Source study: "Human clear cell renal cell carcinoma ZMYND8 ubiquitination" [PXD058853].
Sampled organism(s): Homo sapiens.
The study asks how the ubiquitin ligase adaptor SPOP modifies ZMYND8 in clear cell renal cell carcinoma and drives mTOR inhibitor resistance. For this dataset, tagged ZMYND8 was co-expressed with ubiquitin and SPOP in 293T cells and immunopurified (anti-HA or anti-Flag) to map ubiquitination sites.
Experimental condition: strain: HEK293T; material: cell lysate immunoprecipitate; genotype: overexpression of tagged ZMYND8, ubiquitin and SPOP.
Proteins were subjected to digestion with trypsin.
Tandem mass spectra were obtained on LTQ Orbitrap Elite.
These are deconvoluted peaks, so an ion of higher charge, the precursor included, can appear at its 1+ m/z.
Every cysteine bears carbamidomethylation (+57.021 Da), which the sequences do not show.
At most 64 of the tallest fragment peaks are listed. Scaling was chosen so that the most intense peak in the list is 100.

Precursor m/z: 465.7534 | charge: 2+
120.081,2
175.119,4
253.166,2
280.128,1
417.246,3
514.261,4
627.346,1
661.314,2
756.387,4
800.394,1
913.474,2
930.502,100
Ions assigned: 175.119 = y1; 253.166 = b2-17; 417.246 = y3; 514.261 = b4; 627.346 = b5; 661.314 = y5; 756.387 = b6; 800.394 = y6-17; 930.502 = parent
First choice: LREDLER
Assignment confidence: probable
Monoisotopic mass: 929.4930 Da
Share of listed intensity explained: 95%